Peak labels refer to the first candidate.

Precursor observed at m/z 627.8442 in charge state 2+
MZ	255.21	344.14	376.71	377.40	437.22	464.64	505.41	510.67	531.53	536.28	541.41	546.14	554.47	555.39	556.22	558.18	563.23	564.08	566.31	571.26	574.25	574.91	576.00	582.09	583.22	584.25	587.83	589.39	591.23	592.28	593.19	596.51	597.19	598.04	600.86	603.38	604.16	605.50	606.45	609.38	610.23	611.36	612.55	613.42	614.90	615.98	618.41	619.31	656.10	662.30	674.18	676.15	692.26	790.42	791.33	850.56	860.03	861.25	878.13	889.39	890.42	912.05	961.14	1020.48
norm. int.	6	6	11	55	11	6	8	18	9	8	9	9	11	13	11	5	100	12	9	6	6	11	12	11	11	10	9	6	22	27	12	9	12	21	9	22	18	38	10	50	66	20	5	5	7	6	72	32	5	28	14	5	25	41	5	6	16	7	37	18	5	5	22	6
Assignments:
437.22  a4
510.67  y8^2
554.47  y9^2
563.23  y4
564.08  y4+i
618.41  precursor-H2O^2
662.30  y5
674.18  b6-H2O
692.26  b6
790.42  y6
791.33  y6+i
889.39  y7
890.42  y7+i
1020.48  y8
Putative IDs: {"FSMVQVWPVR[Label:13C(6)]": "99%"}
Elemental formula: C53[13C]6H89N15O13S
Calculated mass: 1253.6686 Da
Error: +4.2 ppm
Matched intensity: 33%
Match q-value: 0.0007

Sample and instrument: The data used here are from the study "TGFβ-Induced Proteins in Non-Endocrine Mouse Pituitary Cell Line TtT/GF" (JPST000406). Sample origin: Mus musculus. Experimental condition: strain: TtT/GF; material: cultured cells; silac mix: vehicle (light) and SB431542 TGFβ receptor I inhibitor (heavy); fraction: fraction 20. Enzymatic digestion was performed using trypsin. These spectra were measured on LTQ Orbitrap. The fragment scans are low resolution (about ±0.5 m/z).